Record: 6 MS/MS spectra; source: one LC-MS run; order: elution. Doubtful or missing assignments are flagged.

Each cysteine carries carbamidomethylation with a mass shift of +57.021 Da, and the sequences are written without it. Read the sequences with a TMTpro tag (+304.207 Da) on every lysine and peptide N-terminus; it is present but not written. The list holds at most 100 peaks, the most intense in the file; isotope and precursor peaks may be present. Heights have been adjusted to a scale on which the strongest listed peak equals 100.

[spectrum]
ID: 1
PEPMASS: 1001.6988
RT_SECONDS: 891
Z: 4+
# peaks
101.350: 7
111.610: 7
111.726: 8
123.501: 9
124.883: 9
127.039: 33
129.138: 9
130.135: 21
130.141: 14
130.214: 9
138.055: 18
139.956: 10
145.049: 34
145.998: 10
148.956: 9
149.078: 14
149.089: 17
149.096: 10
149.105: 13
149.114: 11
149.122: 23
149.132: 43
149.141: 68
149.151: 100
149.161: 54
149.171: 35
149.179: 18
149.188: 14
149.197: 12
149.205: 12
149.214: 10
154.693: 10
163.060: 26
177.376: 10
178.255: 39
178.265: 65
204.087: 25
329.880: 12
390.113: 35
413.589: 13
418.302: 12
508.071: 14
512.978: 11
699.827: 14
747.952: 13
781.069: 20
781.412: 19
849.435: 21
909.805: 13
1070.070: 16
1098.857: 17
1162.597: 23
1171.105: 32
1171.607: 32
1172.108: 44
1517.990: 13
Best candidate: no reliable match

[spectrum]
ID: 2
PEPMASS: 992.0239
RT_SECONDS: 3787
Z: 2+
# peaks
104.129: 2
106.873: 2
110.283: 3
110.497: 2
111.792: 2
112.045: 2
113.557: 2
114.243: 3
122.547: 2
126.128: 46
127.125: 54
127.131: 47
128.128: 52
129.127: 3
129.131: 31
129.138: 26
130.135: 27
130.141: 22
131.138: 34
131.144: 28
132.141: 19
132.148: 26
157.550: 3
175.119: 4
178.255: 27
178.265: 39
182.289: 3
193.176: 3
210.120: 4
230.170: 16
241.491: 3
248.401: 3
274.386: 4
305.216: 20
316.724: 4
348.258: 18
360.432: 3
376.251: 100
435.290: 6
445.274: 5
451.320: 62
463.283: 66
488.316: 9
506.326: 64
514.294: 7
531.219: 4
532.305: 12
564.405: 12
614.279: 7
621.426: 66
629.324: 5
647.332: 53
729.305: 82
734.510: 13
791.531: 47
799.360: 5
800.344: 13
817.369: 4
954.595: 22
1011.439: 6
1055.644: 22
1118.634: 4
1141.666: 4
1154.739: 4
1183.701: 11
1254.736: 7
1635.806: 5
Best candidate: none found

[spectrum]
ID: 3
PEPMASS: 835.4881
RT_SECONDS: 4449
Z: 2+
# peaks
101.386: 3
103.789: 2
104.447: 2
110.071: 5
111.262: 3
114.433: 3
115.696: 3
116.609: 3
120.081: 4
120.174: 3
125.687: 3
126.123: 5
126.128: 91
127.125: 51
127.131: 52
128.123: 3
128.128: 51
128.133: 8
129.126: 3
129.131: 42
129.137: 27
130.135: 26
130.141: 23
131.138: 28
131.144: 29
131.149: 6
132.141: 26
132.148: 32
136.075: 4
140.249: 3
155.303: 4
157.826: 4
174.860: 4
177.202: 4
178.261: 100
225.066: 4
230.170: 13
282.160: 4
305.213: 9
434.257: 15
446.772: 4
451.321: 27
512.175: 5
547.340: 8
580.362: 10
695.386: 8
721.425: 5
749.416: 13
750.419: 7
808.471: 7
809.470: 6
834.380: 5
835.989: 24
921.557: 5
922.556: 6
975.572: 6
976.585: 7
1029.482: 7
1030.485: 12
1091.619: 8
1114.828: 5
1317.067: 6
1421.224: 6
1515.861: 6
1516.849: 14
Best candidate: ELAMDLIEK
Posterior probability: 75%
Runners-up: -
Peak labels:
126.128 reporter ion
127.131 reporter ion
128.128 reporter ion
127.125 reporter ion
129.131 reporter ion
132.148 reporter ion
131.144 reporter ion
131.138 reporter ion
129.137 reporter ion
451.321 y1
130.135 reporter ion
132.141 reporter ion
130.141 reporter ion
434.257 b1
749.416 b4
580.362 y2
305.213 intact tag
547.340 b2
128.133 reporter ion
750.419 b4 M+1
131.149 reporter ion
126.123 reporter ion
721.425 a4
921.557 y5
129.126 reporter ion
128.123 reporter ion

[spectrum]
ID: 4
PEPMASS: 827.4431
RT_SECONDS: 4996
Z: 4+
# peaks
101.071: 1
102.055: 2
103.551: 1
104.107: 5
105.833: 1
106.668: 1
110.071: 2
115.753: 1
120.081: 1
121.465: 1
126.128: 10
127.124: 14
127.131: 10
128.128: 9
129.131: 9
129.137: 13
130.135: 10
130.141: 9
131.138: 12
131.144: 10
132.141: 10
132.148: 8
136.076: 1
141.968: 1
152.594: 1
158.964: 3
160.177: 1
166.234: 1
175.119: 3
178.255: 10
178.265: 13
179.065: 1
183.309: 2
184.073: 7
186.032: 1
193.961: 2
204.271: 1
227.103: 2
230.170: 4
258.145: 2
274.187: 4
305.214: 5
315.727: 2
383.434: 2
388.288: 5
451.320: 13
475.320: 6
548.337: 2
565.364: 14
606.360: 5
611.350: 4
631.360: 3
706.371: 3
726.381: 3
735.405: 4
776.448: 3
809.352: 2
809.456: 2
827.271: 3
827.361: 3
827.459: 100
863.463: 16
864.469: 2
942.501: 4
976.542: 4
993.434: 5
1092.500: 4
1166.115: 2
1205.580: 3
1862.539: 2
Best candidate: AVMEQIPEINKESLDQFDCK
Posterior probability: 90%
Runners-up: -
Formula: C126[13C]21H239N29[15N]6O45S2
Mass error: -0.7 ppm
Bond coverage: 8 of 19
Order not shown by the fragments: A1-V2, P7-F17
Peak labels:
863.463 b5
127.124 reporter ion
129.137 reporter ion
451.320 y1
131.138 reporter ion
127.131 reporter ion
132.141 reporter ion
130.135 reporter ion
126.128 reporter ion
131.144 reporter ion
129.131 reporter ion
128.128 reporter ion
130.141 reporter ion
132.148 reporter ion
475.320 b2
305.214 intact tag
606.360 b3
735.405 b4
976.542 b6
611.350 y2
726.381 y3
1166.115 y14(2+)
864.469 b5 M+1
102.055 imm E
120.081 imm F
101.071 imm Q

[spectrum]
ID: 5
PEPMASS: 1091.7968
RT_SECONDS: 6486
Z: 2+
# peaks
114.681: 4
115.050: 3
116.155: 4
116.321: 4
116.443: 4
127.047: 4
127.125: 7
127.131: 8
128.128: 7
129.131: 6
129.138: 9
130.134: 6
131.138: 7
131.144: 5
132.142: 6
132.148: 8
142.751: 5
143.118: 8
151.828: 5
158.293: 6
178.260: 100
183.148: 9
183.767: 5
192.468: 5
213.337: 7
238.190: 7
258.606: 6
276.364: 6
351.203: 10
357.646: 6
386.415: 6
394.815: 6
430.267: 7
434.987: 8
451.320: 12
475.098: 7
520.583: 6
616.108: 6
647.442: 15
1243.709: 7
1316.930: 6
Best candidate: no reliable match

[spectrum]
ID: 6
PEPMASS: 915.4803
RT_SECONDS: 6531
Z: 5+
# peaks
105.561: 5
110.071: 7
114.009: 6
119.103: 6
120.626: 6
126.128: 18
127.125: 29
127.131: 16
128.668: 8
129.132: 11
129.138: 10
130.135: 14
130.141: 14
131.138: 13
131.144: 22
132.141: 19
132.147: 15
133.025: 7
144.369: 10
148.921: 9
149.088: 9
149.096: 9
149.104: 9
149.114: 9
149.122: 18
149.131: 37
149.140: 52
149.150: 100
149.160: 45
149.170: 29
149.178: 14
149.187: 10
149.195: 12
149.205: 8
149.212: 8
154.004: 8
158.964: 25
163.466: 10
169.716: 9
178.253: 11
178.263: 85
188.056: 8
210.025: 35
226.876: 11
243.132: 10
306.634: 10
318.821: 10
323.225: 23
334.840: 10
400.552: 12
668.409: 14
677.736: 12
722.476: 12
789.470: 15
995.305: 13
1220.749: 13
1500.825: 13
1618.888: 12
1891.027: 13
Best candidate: none found

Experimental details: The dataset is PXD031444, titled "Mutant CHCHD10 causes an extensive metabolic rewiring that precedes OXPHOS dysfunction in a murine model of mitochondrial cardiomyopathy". Taxonomy: Mus musculus. Proteins were proteolysed with trypsin. Note that the data were acquired on Orbitrap Fusion Lumos with HCD fragmentation.